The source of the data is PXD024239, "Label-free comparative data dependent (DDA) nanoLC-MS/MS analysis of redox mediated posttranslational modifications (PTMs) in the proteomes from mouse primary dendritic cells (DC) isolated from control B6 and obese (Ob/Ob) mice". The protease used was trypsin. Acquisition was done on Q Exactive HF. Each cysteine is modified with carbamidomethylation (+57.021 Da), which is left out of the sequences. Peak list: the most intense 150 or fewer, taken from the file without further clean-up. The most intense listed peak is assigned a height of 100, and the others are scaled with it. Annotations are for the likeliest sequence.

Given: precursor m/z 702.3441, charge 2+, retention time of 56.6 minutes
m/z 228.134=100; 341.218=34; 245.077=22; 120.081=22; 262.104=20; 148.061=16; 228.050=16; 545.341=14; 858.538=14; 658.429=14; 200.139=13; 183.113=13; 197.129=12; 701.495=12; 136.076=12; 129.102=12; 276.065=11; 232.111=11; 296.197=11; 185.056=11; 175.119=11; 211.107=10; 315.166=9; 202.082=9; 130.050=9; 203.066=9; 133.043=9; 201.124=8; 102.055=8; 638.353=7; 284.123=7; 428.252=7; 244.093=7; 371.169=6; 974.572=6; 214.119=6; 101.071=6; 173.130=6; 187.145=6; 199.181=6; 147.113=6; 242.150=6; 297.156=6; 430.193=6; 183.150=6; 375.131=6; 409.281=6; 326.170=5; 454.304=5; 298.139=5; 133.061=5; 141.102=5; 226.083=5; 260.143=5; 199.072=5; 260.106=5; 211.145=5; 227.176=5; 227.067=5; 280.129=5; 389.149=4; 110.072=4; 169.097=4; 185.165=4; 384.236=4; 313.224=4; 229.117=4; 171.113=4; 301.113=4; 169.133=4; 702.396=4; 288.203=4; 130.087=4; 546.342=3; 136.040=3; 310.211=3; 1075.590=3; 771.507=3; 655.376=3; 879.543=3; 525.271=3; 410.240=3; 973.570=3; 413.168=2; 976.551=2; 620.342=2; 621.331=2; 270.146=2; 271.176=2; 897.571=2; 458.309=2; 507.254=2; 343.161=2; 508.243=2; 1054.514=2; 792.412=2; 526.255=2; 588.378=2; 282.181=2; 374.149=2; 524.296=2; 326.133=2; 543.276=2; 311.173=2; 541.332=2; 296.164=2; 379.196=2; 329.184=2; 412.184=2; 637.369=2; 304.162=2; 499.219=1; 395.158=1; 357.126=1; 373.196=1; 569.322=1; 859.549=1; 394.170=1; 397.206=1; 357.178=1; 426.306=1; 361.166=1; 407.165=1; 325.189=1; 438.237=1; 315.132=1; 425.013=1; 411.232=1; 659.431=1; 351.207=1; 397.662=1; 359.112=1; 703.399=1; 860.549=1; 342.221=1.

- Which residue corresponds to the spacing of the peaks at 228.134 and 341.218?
  Between the peaks lies a gap of 113.084, matching leucine or isoleucine (L/I), for which the residue mass is 113.084.

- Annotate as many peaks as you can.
  imm(E)	102.055
y1-H2O	130.050
imm(C(cam))	133.043
y1	148.061
a2	200.139
b2-NH3	211.107
b2	228.134
y2-H2O	244.093
y2-NH3	245.077
y2	262.104
internal ISN-H2O	297.156
a3	313.224
internal ISN	315.166
b3	341.218
b3 M+1	342.221
y3-H2O	343.161
internal CVN	374.149
internal DCV	375.131
internal LDC	389.149
a4	426.306
internal NIIS	428.252
internal SNLD	430.193
b4	454.304
b5	541.332
b6-H2O	637.369
b6-NH3	638.353
b6	655.376

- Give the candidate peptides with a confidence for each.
  LNIISNLDCVNE
Confidence: confident, 99%
Also possible: none